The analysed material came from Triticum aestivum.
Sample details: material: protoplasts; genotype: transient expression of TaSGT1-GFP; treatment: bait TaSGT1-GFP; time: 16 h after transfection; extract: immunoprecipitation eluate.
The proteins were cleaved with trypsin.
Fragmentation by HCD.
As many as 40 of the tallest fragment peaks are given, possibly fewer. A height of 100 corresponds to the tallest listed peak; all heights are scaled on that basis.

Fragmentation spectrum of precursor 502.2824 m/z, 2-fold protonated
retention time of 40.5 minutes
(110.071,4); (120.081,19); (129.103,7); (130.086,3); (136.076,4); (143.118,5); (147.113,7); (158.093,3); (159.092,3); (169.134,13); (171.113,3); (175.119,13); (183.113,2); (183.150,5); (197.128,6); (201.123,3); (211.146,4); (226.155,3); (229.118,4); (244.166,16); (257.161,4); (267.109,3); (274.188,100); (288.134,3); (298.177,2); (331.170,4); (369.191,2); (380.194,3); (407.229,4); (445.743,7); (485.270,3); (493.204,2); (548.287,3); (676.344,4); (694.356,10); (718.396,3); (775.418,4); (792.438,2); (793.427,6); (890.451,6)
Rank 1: LPVTWYPK, 99%
Mods: none | Theoretical neutral mass: 1002.5539 Da | Mass error: -3.6 ppm | Matched intensity: 30% | Cleavages seen: 6 of 7 | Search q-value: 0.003 | Order not shown by the fragments: T4-W5
Marked peaks:
y(1)-H2O	129.103
y(1)-NH3	130.086
imm(Y)	136.076
y(1)	147.113
imm(W)	159.092
a(2)	183.150
b(2)	211.146
y(2)-H2O	226.155
y(2)	244.166
int PVT	298.177
y(3)	407.229
y(7)^2+	445.743
y(5)-H2O	676.344
y(5)	694.356
y(6)-H2O	775.418
y(6)	793.427